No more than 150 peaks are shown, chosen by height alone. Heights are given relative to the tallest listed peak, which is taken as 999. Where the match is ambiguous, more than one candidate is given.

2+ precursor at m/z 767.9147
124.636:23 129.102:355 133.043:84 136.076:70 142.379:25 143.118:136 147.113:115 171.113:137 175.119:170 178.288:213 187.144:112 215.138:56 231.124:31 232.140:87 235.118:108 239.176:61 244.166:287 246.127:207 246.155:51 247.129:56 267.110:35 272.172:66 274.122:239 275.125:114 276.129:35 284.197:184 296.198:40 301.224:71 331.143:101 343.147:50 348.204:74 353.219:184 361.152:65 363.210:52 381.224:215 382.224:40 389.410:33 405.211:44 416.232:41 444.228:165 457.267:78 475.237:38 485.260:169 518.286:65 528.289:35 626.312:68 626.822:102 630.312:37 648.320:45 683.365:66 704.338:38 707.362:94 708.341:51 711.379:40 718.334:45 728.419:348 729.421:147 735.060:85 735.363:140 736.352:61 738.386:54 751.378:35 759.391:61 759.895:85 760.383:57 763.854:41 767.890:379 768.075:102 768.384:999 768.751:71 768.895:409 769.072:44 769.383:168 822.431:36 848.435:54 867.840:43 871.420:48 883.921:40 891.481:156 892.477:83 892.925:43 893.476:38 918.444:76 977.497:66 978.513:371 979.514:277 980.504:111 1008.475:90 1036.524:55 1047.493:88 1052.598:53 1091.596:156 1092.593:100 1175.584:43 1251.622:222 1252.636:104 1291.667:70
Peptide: GLIC(cam)ISYPLHHPK [99%]
Modifications: carbamidomethylation on C4 | Molecular formula: C71H111N19O17S | Precursor mass error: +1.5 ppm | Explained intensity: 39% | Cleavages seen: 10 of 12 | Protein's organism: Mus musculus
Annotation: 129.102 is y1-18; 133.043 is Imm-C(cam); 136.076 is Imm-Y; 143.118 is a2; 147.113 is y1; 171.113 is b2; 244.166 is y2; 284.197 is b3; 348.204 is PLH internal; 361.152 is C(cam)IS internal; 381.224 is y3; 382.224 is y3 isotope; 416.232 is a4; 444.228 is b4; 485.260 is PLHH internal; 518.286 is y4; 626.312 is y10^2+; 728.419 is y6; 729.421 is y6 isotope; 891.481 is y7; 978.513 is y8; 979.514 is y8 isotope; 1091.596 is y9; 1092.593 is y9 isotope; 1251.622 is y10; 1252.636 is y10 isotope; 1291.667 is b11

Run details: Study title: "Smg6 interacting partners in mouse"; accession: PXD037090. The biological material was derived from Mus musculus. Conditions of this sample: material: chromatoid body from testis; genotype: control (Smg6 floxed, Ngn3-Cre negative); extract: DDX4 immunoprecipitation (chromatoid body isolation). The protease here was trypsin. Spectra were acquired by HCD fragmentation; the instrument was LTQ Orbitrap Elite.